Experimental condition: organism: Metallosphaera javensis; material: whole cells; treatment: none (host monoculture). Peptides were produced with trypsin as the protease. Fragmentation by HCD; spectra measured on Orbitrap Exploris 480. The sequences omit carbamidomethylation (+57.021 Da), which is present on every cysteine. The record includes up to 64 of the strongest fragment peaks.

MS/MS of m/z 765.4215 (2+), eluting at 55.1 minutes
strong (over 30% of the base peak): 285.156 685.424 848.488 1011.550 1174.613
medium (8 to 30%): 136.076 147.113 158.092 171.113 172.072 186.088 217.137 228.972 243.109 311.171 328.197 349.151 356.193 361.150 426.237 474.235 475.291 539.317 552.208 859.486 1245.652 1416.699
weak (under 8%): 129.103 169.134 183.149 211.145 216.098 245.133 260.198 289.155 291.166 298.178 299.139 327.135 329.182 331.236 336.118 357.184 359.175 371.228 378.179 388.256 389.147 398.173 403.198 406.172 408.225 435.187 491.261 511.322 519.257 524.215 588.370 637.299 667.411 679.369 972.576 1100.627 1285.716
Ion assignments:
147.113: y1 +K
291.166: y3 +SG
859.486: y9
972.576: y10 +L
1100.627: y12 +GA
1285.716: y14 +NA
245.133: b2 +IM
359.175: b3 +N
129.103: y1-18
217.137: a2
Candidates:
- IMNAGALGAEVIVSGK (strong)
Mods: none; Calculated monoisotopic mass: 1528.8283 Da; Error: +0.1 ppm; Bonds covered: 7 of 15; Neutral mass: 1528.828 Da
Looks chimeric with: IGNAYYYPLSQLK (2+), giving b2 171.113, y2 260.198, b3 285.156, b4 356.193, y3 388.256, y4 475.291, b5 519.257, y5 588.370, y6 685.424, y7 848.488, y8 1011.550, y9 1174.613, y10 1245.652